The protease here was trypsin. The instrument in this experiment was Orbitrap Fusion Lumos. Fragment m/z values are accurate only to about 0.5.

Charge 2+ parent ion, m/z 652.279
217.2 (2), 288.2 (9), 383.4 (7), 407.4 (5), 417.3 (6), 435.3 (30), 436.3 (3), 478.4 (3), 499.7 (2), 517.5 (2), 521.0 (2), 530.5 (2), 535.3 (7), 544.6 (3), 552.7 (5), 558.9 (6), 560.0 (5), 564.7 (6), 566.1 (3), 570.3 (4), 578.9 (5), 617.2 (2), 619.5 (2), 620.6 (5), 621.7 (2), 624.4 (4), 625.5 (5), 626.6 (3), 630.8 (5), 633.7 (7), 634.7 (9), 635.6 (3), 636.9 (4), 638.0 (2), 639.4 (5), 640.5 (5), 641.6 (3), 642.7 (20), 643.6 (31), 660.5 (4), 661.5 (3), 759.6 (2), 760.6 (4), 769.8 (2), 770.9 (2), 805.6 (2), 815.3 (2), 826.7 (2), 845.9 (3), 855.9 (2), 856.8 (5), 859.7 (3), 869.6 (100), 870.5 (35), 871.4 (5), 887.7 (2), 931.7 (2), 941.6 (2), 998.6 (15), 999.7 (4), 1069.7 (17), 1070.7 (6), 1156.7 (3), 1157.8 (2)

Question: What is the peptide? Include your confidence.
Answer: FSAEPFM[+15.9949]DTDK
Certainty: near certain

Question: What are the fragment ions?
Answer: 217.2: b2-H2O, 288.2: b3-H2O, 407.4: a4, 417.3: b4-H2O, 435.3: b4, 436.3: b4 13C, 478.4: y4, 625.5: y5, 643.6: p-H2O(2+), 869.6: y7, 870.5: y7 13C, 941.6: b8, 998.6: y8, 999.7: y8 13C, 1069.7: y9, 1070.7: y9 13C, 1156.7: y10